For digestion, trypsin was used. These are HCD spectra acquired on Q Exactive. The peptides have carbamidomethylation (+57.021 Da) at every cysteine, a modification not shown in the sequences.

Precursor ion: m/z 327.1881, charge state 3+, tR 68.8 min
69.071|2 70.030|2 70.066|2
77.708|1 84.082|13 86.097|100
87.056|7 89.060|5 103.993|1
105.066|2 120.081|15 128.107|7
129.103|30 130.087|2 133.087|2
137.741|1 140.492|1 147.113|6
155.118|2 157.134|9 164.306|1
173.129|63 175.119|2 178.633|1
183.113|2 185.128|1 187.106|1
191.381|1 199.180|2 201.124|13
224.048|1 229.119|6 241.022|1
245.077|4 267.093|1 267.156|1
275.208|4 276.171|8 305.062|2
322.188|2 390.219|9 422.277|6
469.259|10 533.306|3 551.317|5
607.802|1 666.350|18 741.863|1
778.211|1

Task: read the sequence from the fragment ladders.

From precursor m/z 327.1881 and charge 3+, the neutral mass comes to 978.542 Da.

In the y series, reading runs from the C-terminus and begins at water plus a proton (19.018):
y1 147.113: +128.095 = K
y2 275.208: +128.095 = K
y3 422.277: +147.069 = F
y4 551.317: +129.040 = E
y5 666.350: +115.033 = D
From the last y ion to the intact peptide (MH+): 313.20 = unidentified residues

That gives <313.20>DEFKK; these steps do not settle the rest.

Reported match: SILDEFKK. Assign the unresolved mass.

313.20 Da is SIL, whose residues add up to 313.200.
Calculated mass 978.539 Da; observed 978.542 Da.

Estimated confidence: 99%
Matched peaks: 84.08 [Imm-K-NH3], 86.10 [Imm-L/I], 120.08 [Imm-F], 129.10 [y(1)-H2O], 130.09 [y(1)-NH3], 147.11 [y(1)], 173.13 [a(2)], 183.11 [b(2)-H2O], 201.12 [b(2)], 229.12 [internal LD], 245.08 [internal DE], 267.16 [y(4)-H2O++], 275.21 [y(2)], 276.17 [internal FK], 390.22 [y(6)++], 422.28 [y(3)], 533.31 [y(4)-H2O], 551.32 [y(4)], 666.35 [y(5)]